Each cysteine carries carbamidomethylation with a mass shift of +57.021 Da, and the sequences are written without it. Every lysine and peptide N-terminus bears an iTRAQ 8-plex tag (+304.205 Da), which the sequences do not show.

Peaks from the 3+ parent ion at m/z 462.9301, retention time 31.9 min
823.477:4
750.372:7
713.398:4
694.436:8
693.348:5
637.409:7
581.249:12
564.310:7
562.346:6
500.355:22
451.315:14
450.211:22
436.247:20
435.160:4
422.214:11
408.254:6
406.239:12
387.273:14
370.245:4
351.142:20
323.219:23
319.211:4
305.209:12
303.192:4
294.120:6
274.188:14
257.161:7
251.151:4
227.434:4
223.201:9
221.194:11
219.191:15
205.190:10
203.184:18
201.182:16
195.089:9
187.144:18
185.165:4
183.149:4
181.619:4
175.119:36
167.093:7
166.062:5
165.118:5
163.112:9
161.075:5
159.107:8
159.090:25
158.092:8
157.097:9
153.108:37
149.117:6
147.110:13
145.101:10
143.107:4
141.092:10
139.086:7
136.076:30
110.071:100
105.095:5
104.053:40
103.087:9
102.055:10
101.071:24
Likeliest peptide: MQEGHLLVR, probability 99%
Modifications: only the fixed ones
Explained intensity: 42%
Bonds covered: 8 of 8
Order not fixed by the main ion series: none
Peak annotations: 110.071: H immonium; 104.053: M immonium; 175.119: y1; 101.071: Q immonium; 500.355: y4; 436.247: b1; 274.188: y2; 387.273: y3; 102.055: E immonium; 158.092: y1-NH3; 694.436: y6; 637.409: y5; 257.161: y2-NH3; 750.372: b4; 564.310: b2; 408.254: a1; 693.348: b3; 823.477: y7; 319.211: y5^2; 370.245: y3-NH3

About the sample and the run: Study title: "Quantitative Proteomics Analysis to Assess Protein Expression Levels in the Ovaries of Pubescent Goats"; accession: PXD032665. The sample originates from Capra hircus. Conditions of this sample: strain: Anhui white goat; material: ovary; itraq mix: prepubertal and pubertal ovaries. The peptides come from proteins digested with trypsin. Analysis was carried out on Q Exactive HF.